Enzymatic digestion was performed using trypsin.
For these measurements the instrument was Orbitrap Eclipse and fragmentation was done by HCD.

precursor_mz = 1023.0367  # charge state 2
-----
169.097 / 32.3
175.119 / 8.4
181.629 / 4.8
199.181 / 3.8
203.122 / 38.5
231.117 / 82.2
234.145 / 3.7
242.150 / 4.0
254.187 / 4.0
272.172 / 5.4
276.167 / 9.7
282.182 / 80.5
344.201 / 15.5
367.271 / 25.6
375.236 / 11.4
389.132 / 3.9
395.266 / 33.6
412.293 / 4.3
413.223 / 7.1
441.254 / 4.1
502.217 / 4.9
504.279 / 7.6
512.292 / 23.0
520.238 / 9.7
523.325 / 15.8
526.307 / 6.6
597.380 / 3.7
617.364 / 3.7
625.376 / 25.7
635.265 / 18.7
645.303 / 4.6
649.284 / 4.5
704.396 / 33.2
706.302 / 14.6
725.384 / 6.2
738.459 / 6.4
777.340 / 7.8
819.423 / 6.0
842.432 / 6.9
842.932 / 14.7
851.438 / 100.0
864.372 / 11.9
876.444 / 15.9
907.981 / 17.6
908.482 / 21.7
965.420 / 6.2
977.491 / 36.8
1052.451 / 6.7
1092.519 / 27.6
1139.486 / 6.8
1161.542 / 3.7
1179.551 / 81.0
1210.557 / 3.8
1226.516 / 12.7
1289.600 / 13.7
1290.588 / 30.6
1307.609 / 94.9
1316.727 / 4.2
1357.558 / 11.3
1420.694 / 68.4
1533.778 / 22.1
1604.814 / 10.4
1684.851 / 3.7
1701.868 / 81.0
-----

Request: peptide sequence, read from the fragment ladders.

With a charge of 2+, the precursor at m/z 1023.0367 amounts to 2044.059 Da as a neutral molecule.

y ions, from the C-terminus, starting at water plus a proton (19.018):
y1 175.119: +156.101 = R
y2 276.167: +101.048 = T
y3 375.236: +99.069 = V
y4 504.279: +129.043 = E
y5 617.364: +113.085 = L/I
y6 704.396: +87.032 = S
y7 819.423: +115.027 = D
y8 876.444: +57.021 = G
y9 977.491: +101.047 = T
y10 1092.519: +115.028 = D
y11 1179.551: +87.032 = S
y12 1307.609: +128.058 = Q
y13 1420.694: +113.085 = L/I
y14 1533.778: +113.084 = L/I
y15 1604.814: +71.036 = A
y16 1701.868: +97.054 = P
Difference between MH+ and the last y ion: 343.20 = a gap (residues unknown)

In the b series, reading runs from the N-terminus and begins at a proton (1.007):
b2 231.117: +230.110 = a gap that fits E + T, or M + V (order open)
b3 344.201: +113.084 = L/I
b4 441.254: +97.053 = P
b5 512.292: +71.038 = A
b6 625.376: +113.084 = L/I
b7 738.459: +113.083 = L/I

From these steps alone: <230.110>LPALLQSDTGDSLEVTR. I and L are not distinguished.

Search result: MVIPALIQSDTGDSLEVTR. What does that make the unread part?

230.110 = MV (calculated 230.109)
The whole peptide comes to 2044.051 Da, against 2044.059 measured.

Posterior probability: 0.99
Fragment annotation: 851.44 = y16²⁺; 1307.61 = y12; 231.12 = b2; 1701.87 = y16; 1179.55 = y11; 282.18 = int. IPA; 1420.69 = y13; 203.12 = a2; 977.49 = y9; 395.27 = int. IPAL; 704.40 = y6; 169.10 = int. PA; 1290.59 = y12-NH3; 1092.52 = y10; 625.38 = b6; 512.29 = b5; 1533.78 = y14; 908.48 = y17²⁺ iso1; 907.98 = y17²⁺; 876.44 = y8; 523.33 = int. PALIQ; 344.20 = b3; 842.93 = y16-NH3²⁺; 1289.60 = y12-H2O; 375.24 = y3; 1604.81 = y15; 276.17 = y2; 175.12 = y1; 504.28 = y4; 842.43 = y16-H2O²⁺; 738.46 = b7; 819.42 = y7; 645.30 = y12-H2O²⁺; 441.25 = b4; 242.15 = int. IQ; 389.13 = int. DTGD; 1161.54 = y11-H2O; 597.38 = a6; 1684.85 = y16-NH3; 617.36 = y5